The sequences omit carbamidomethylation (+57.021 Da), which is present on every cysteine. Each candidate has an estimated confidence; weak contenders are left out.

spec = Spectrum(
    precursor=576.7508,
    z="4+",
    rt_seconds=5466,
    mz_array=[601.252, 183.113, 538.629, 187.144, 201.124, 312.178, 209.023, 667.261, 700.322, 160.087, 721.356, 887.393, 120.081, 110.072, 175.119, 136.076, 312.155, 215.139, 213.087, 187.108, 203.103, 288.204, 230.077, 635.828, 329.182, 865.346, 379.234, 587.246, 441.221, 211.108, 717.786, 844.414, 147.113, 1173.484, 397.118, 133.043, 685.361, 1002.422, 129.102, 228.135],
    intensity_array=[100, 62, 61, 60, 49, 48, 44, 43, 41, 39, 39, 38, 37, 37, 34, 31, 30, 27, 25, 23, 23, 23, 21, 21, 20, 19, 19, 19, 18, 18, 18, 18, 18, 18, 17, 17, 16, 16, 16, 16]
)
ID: EVTINPDTTCGN(+0.98)DWVCEHR
Assignment confidence: strong
Competing matches: -
Modified residues: deamidation on N12
Molecular formula: C94H142N28O36S2
Error: +6.8 ppm
Share of listed intensity explained: 43%
Observed mass: 2302.974 Da
Residues the ladder does not order: E1-T8, G11-W14
Peak assignments:
110.072,Imm-H
133.043,Imm-C(cam)
175.119,y1
201.124,a2
211.108,b2-18
312.155,b3-18
312.178,y2
329.182,int. TIN
441.221,y3
587.246,y9^2
601.252,y4
667.261,y10^2
700.322,y5
717.786,y11^2
865.346,y14-18^2
1173.484,y9

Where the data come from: Organism of origin: Homo sapiens. For digestion, trypsin was used. Fragmentation was done with HCD.